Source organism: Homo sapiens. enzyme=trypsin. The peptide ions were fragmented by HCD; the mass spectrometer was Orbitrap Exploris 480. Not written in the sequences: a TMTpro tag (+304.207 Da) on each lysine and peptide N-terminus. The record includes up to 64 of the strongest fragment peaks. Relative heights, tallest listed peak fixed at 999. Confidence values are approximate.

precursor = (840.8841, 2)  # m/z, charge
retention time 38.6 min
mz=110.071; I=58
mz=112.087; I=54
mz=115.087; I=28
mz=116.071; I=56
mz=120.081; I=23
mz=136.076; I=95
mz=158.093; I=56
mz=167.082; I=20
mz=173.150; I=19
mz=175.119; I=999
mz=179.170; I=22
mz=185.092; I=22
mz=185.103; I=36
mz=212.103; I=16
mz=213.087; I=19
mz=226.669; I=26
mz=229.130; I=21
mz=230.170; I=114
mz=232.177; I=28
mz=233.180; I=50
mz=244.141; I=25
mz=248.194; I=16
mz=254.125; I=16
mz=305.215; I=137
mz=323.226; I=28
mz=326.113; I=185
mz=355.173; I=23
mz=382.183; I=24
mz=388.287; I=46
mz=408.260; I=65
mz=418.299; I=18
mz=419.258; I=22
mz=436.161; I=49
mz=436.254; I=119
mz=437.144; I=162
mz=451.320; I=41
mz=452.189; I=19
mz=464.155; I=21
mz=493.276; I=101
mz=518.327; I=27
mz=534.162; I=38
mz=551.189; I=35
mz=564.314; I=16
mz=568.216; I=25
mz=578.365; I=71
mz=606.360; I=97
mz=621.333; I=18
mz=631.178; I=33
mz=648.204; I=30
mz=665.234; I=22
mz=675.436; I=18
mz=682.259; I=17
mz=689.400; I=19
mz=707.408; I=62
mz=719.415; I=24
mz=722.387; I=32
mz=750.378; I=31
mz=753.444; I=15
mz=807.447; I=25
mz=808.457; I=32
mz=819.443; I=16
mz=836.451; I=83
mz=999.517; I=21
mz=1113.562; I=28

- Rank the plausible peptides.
  MGITEYNNQC(+47.98)R (high)

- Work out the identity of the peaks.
  175.12 y1, 326.11 y2, 568.22 y4, 682.26 y5, 436.25 b1, 493.28 b2, 606.36 b3, 707.41 b4, 836.45 b5, 999.52 b6, 1113.56 b7, 158.09 y1-NH3, 436.16 y3-H2O, 437.14 y3-NH3, 551.19 y4-NH3, 665.23 y5-NH3, 689.40 b4-H2O, 408.26 a1, 578.37 a3, 808.46 a5, 112.09 immonium R-NH3, 136.08 immonium Y, 305.22 whole tag

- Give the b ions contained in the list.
  b1, b2, b3, b4, b5, b6 and b7.

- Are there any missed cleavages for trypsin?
  No missed cleavages.

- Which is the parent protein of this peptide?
  Isoleucine--tRNA ligase, cytoplasmic (IARS1, P41252), residues 111 to 121.

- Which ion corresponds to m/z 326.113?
  The m/z 326.113 peak is y2, meaning the last 2 residues (CR), charge 1+.